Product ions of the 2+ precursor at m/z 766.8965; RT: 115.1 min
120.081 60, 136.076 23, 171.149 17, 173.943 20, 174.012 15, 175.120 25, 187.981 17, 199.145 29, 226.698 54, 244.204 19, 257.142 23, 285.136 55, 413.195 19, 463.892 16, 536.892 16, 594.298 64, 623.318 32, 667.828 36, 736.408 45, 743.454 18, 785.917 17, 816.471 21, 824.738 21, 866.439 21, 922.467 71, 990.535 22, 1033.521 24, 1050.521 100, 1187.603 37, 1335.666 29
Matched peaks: 175.120 (y1); 623.318 (y5); 736.408 (y6); 922.467 (y8); 1050.521 (y9); 594.298 (y10(2+)); 667.828 (y11(2+)); 199.145 (b2); 171.149 (a2); 257.142 (int. FH-CO); 285.136 (int. FH); 413.195 (int. FHQ); 120.081 (imm F); 136.076 (imm Y)
Best hit: VVFHQADIGEYVR
Conf.: 0.99
Close rivals: none
PTMs: none
Elemental formula: C70H105N19O20
Theoretical neutral mass: 1531.7783 Da
Bond coverage: 7 of 12
Protein: 60S ribosome subunit biogenesis protein NIP7 homolog (NIP7, Q9Y221)
Species: Homo sapiens
Peptide ends: one end was not made by the enzyme

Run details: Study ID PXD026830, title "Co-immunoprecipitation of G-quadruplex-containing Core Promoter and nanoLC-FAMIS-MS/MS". The sample originates from Homo sapiens. Conditions of this sample: strain: HEK293T; material: nuclear extract; extract: pull-down with biotinylated G4-containing core promoter DNA; treatment: vehicle (DMSO). The protein sample was treated with trypsin for digestion. MS2 spectra: HCD, acquired on Orbitrap Exploris 480.